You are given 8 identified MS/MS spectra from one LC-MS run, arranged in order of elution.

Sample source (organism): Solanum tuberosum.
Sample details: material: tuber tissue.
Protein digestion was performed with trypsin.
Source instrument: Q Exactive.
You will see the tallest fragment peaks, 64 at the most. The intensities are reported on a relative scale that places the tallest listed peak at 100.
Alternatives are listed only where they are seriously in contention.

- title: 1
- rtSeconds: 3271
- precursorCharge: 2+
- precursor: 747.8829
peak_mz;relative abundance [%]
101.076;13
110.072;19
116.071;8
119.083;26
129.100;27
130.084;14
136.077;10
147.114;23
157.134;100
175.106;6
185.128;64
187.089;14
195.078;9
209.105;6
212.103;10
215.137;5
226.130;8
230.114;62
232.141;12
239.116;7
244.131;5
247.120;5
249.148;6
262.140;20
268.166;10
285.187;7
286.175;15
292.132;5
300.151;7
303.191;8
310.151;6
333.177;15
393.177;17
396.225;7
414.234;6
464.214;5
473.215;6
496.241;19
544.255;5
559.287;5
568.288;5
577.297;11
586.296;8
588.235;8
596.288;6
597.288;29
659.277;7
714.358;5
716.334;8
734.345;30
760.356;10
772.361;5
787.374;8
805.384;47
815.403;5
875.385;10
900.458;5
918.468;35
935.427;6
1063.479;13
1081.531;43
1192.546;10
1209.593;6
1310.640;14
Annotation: y1+ (147.11); y2+ (262.14); y3+ (333.18); y4+ (496.24); y5+ (597.29); y6+ (734.35); y7+ (805.38); y8+ (918.47); y9+ (1081.53); y10+ (1209.59); y11+ (1310.64); b2+ (185.13); b3+ (286.18); b4+ (414.23); b5+ (577.30); y2-H2O+ (244.13); y6-H2O+ (716.33); y7-H2O+ (787.37); y8-H2O+ (900.46); y10-H2O++ (596.29); b3-H2O+ (268.17); b4-H2O+ (396.23); b5-H2O+ (559.29); a2+ (157.13); internal AH (209.11); internal TQ-H2O (212.10); internal IT (215.14); internal TQ (230.11); internal HT (239.12); internal AHT (310.15); internal TQY (393.18); internal AHTY (473.22); imm. H (110.07); imm. Y (136.08)
Best candidate: AITQYIAHTYADK
Match probability: 0.99
Close rivals: none
PTMs: none | Calculated mass: 1493.7514 Da | Precursor mass error: -0.1 ppm

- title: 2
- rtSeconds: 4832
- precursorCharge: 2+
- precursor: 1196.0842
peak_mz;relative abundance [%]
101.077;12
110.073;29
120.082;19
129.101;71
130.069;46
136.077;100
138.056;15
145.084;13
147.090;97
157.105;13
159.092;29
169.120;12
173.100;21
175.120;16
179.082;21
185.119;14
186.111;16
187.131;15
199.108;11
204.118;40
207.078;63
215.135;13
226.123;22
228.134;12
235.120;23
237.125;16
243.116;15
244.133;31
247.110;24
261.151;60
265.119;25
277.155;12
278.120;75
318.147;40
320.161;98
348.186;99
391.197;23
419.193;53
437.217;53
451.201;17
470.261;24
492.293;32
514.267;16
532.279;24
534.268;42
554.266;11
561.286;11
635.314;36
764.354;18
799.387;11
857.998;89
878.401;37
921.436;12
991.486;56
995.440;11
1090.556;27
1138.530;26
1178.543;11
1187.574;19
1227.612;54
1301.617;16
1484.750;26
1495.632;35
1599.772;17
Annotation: y3+ (261.15); y4+ (348.19); y5+ (534.27); y6+ (635.31); y7+ (764.35); y8+ (878.40); y9+ (991.49); y10+ (1090.56); y11+ (1227.61); y14+ (1484.75); y15+ (1599.77); y17++ (921.44); b12+ (1301.62); y1-H2O+ (129.10); y3-NH3+ (244.13); b3-H2O+ (318.15); b4-H2O+ (419.19); b5-H2O+ (532.28); prec-NH3++ (1187.57); internal LN (228.13); internal TY-CO (237.13); internal TY-H2O (247.11); internal TY (265.12); imm. H (110.07); imm. Y (136.08); imm. W (159.09)
Best candidate: ATYTLNQDGTVHVLNETWSGGK
Match probability: 0.99
Close rivals: none
PTMs: none | Calculated mass: 2390.1503 Da | Precursor mass error: +1.5 ppm

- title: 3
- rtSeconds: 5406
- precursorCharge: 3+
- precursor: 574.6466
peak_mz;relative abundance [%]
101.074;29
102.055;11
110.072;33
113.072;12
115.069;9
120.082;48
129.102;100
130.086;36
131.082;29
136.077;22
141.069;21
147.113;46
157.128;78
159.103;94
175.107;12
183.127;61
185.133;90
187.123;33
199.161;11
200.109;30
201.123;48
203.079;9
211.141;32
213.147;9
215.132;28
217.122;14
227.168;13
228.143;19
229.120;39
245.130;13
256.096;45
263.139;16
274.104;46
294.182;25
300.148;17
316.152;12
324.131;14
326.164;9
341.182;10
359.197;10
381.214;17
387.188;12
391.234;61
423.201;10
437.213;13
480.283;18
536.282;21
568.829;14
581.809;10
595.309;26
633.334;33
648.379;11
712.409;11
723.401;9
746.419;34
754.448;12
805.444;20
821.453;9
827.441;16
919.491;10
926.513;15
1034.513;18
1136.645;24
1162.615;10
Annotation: y1+ (147.11); y2+ (294.18); y3+ (391.23); y6+ (712.41); y7+ (827.44); y8+ (926.51); y10+ (1136.65); y10++ (568.83); b3+ (274.10); b4+ (387.19); y1-H2O+ (129.10); y1-NH3+ (130.09); b3-H2O+ (256.10); a2+ (131.08); internal SDL (316.15); internal DAH (324.13); internal VDAH (423.20); internal DAHI (437.21); internal PLVDAH (633.33); imm. H (110.07); imm. F (120.08)
Best candidate: ASDLAQPLVDAHIPFK
Match probability: 0.99
Close rivals: none
PTMs: none | Calculated mass: 1720.9148 Da | Precursor mass error: +1.8 ppm | Species: Solanum tuberosum

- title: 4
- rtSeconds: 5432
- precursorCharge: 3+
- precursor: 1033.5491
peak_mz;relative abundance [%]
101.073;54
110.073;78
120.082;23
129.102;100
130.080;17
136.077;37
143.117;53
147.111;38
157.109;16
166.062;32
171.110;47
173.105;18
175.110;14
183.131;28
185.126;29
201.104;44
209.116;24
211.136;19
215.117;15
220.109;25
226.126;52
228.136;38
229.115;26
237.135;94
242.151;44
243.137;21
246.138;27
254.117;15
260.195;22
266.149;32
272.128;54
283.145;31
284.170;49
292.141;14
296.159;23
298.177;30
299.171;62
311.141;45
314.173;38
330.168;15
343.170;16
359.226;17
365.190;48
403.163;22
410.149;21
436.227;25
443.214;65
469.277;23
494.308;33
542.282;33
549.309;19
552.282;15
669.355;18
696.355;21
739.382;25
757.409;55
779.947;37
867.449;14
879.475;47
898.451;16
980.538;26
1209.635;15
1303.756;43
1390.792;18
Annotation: y1+ (147.11); y2+ (284.17); y4+ (494.31); y6+ (739.38); y7+ (867.45); y8+ (980.54); y11+ (1303.76); y12+ (1390.79); b2+ (171.11); b3+ (299.17); b15++ (898.45); y1-H2O+ (129.10); a2+ (143.12); internal SPL (298.18); imm. H (110.07); imm. Y (136.08)
Best candidate: GIQYEYKEENLVNKSPLLLQMNPIHK
Match probability: 0.90
Close rivals: none
PTMs: none | Calculated mass: 3097.6270 Da | Precursor mass error: -0.5 ppm | Species: Solanum tuberosum

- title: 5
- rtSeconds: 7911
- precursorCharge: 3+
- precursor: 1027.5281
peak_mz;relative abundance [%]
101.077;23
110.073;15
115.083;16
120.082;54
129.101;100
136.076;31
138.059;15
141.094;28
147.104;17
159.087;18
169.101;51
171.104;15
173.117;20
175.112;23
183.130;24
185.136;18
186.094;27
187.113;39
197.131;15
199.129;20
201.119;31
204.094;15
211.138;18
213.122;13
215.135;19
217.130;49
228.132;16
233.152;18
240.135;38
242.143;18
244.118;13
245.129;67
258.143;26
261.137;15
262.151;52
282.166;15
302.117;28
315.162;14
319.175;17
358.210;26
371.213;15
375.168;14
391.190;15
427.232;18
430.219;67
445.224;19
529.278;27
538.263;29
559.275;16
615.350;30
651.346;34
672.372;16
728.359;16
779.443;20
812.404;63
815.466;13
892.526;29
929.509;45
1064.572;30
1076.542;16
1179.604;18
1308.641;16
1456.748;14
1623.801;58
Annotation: y2+ (262.15); y3+ (391.19); y4+ (538.26); y5+ (651.35); y6+ (779.44); y7+ (892.53); y9+ (1064.57); y10+ (1179.60); y11+ (1308.64); y12++ (728.36); y14+ (1623.80); y14++ (812.40); y19++ (1076.54); b2+ (258.14); b5+ (615.35); b7+ (815.47); b8+ (929.51); b2-H2O+ (240.14); internal PFI (358.21); internal PFGQV (529.28); internal PFISLN (672.37); imm. F (120.08)
Best candidate: KEPFISLNPFGQVPAFEDGDLKLFESR
Match probability: 0.99
Close rivals: none
PTMs: none | Calculated mass: 3079.5655 Da | Precursor mass error: -1.0 ppm

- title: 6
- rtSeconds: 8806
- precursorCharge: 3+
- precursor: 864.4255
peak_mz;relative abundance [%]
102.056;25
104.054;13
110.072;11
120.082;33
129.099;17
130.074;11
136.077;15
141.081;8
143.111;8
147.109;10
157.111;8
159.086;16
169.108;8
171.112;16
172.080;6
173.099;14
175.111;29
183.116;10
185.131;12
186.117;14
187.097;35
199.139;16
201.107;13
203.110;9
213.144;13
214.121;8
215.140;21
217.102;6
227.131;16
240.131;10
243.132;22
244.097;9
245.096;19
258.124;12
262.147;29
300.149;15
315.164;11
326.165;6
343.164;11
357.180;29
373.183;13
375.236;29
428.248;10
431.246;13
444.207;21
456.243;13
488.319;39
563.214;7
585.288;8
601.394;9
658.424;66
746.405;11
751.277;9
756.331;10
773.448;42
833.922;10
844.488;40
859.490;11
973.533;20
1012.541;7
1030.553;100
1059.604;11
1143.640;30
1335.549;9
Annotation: y2+ (262.15); y3+ (375.24); y4+ (488.32); y5+ (601.39); y6+ (658.42); y7+ (773.45); y8+ (844.49); y9+ (973.53); y10+ (1030.55); y11+ (1143.64); b2+ (243.13); b3+ (357.18); b4+ (456.24); b5+ (585.29); b12+ (1335.55); y10-H2O+ (1012.54); b7-NH3+ (756.33); a2+ (215.14); a4+ (428.25); internal LG (171.11); internal ENV (343.16); imm. E (102.06); imm. M (104.05); imm. F (120.08)
Best candidate: IENVEGMGNFDEILGEADGIILSR
Match probability: 0.99
Close rivals: none
PTMs: none | Calculated mass: 2590.2585 Da | Precursor mass error: -1.5 ppm

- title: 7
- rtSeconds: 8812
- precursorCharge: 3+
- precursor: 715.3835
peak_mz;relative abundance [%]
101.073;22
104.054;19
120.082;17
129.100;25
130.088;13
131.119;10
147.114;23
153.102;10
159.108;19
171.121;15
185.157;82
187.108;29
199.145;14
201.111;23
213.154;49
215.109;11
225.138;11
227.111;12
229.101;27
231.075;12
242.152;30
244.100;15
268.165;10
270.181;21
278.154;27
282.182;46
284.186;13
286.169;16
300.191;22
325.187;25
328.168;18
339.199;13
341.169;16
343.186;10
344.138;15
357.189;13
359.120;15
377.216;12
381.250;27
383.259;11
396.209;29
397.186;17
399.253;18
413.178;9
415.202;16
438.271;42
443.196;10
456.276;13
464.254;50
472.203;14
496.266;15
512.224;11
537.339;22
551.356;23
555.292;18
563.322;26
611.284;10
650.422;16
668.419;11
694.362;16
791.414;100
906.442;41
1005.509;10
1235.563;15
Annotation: y1+ (147.11); y2+ (278.15); y3+ (377.22); y4+ (464.25); y5+ (563.32); y6+ (694.36); y7+ (791.41); y7++ (396.21); y8+ (906.44); y9+ (1005.51); y11+ (1235.56); b3+ (300.19); b4+ (399.25); y1-NH3+ (130.09); b3-H2O+ (282.18); b4-H2O+ (381.25); b6-H2O+ (537.34); b7-H2O+ (650.42); internal VGL (270.18); internal PMV (328.17); internal QDD (359.12); internal PMVS (415.20); internal VDPM (443.20); internal LQDD (472.20); imm. M (104.05)
Best candidate: VLSVVGLLQDDVDPMVSVMK
Match probability: 0.99
Close rivals: none
PTMs: none | Calculated mass: 2143.1269 Da | Precursor mass error: +0.8 ppm

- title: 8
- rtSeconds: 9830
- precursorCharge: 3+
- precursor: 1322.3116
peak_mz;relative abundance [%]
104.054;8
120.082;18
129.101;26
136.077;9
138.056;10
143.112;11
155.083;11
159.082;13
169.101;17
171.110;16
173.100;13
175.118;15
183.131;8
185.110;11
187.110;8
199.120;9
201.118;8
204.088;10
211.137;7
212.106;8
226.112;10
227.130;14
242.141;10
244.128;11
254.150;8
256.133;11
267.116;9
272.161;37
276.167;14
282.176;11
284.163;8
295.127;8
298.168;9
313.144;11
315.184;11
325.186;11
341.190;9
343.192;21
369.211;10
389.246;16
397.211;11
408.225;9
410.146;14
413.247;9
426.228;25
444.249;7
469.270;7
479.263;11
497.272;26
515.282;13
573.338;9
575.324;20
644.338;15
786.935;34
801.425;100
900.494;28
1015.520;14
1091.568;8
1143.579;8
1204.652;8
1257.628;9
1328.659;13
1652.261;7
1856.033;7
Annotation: y1+ (175.12); y2+ (276.17); y3+ (389.25); y4+ (575.32); y6+ (801.43); y7+ (900.49); y8+ (1015.52); y9+ (1143.58); y10+ (1257.63); y11+ (1328.66); b3+ (272.16); b5+ (444.25); b6+ (515.28); b3-H2O+ (254.15); b4-H2O+ (325.19); b5-H2O+ (426.23); b6-H2O+ (497.27); b7-H2O+ (644.34); internal ATA (244.13); internal PLAD (397.21); imm. M (104.05); imm. F (120.08)
Best candidate: TGLATAFFNDGNLSMAKPLADLMQEANQDVPEWLTR
Match probability: 0.90
Close rivals: none
PTMs: none | Calculated mass: 3963.9135 Da | Precursor mass error: -0.1 ppm